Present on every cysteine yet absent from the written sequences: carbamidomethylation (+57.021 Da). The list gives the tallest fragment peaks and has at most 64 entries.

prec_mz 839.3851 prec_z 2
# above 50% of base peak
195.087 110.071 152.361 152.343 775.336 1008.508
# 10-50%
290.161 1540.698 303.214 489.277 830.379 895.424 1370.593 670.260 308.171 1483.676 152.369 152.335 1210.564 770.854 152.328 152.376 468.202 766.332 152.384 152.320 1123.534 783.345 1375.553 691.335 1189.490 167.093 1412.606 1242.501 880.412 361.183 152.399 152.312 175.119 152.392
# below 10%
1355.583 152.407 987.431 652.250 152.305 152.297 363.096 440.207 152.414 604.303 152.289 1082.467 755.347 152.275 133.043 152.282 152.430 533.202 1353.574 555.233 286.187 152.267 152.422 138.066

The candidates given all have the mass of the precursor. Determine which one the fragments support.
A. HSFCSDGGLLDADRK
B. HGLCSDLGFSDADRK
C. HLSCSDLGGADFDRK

It is B, HGLCSDLGFSDADRK.

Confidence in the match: 99%
Interpreted peaks:
* 110.071 = imm H
* 133.043 = imm C(cam)
* 167.093 = a2+
* 195.087 = b2+
* 286.187 = y2-NH3+
* 290.161 = b3-H2O+
* 303.214 = y2+
* 308.171 = b3+
* 363.096 = internal CSD
* 440.207 = a4+
* 468.202 = b4+
* 489.277 = y4+
* 555.233 = b5+
* 604.303 = y5+
* 652.250 = b6-H2O+
* 670.260 = b6+
* 691.335 = y6+
* 755.347 = a7+
* 766.332 = b14++
* 770.854 = y14++
* 783.345 = b7+
* 830.379 = p-H2O++
* 895.424 = y8+
* 987.431 = b9+
* 1008.508 = y9+
* 1123.534 = y10+
* 1189.490 = b11+
* 1210.564 = y11+
* 1353.574 = y12-NH3+
* 1370.593 = y12+
* 1375.553 = b13+
* 1483.676 = y13+
* 1540.698 = y14+